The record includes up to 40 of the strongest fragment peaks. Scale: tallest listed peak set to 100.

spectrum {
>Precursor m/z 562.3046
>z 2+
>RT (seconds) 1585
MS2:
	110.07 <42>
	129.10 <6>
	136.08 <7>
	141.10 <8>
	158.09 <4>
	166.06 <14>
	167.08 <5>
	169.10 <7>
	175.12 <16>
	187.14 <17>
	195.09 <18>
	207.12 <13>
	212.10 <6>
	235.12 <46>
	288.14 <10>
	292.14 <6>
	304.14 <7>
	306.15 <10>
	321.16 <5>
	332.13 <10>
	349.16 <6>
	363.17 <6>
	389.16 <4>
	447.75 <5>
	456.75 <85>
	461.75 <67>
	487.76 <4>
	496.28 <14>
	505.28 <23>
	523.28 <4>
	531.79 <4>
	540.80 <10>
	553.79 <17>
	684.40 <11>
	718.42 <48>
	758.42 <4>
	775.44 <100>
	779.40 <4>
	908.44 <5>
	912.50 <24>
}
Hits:
1. (carb)-APHGPGLIYR (prob. 99%)
Explained intensity: 66%
Bonds covered: 5 of 9
Source protein: Alpha-2-HS-glycoprotein (AHSG, P02765)
What each peak is:
175.12,y1
718.42,y6
775.44,y7
912.50,y8
456.75,y8^2
505.28,y9^2
212.10,b2
349.16,b3
158.09,y1-NH3
758.42,y7-NH3
553.79,precursor-NH3^2
195.09,HG internal
207.12,PH-CO internal
235.12,PH internal
292.14,PHG internal
110.07,immonium H
136.08,immonium Y

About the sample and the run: The sample under study is from Homo sapiens. Method used for fragmentation: HCD.